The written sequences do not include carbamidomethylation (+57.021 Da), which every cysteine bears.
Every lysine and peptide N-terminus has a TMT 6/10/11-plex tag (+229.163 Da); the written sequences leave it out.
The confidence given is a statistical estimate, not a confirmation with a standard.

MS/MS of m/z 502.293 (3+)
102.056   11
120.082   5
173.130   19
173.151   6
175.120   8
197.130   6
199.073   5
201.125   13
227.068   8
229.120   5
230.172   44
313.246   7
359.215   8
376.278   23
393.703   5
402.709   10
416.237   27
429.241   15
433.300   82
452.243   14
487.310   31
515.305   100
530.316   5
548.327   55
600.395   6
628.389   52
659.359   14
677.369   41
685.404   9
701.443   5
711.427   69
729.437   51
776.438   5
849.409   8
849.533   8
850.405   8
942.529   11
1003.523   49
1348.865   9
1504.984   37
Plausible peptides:
- EGVITVEDGK	high, 99%
Modifications: only the fixed ones | Calculated monoisotopic mass: 1503.8550 Da | Intensity explained: 75% | Bonds covered: 9 of 9 | From protein: Chaperonin GroEL (groEL, Q0KDR7) | Species: Cupriavidus necator
Labelled peaks: 376.278 = y1+, 433.300 = y2+, 548.327 = y3+, 677.369 = y4+, 776.438 = y5+, 359.215 = b1+, 416.237 = b2+, 515.305 = b3+, 628.389 = b4+, 729.437 = b5+, 530.316 = y3-H2O+, 659.359 = y4-H2O+, 711.427 = b5-H2O+, 487.310 = a3+, 600.395 = a4+, 701.443 = a5+, 173.130 = int(TV-CO), 201.125 = int(TV), 229.120 = int(VE), 102.056 = imm. E, 230.172 = whole tag

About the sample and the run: Sample species: Cupriavidus necator H16. Conditions of this sample: strain: H16; material: cells. The proteins underwent trypsin digestion. Analysis was carried out on Q Exactive. Processing: isotope clusters collapsed and converted to charge 1; other peaks left as measured.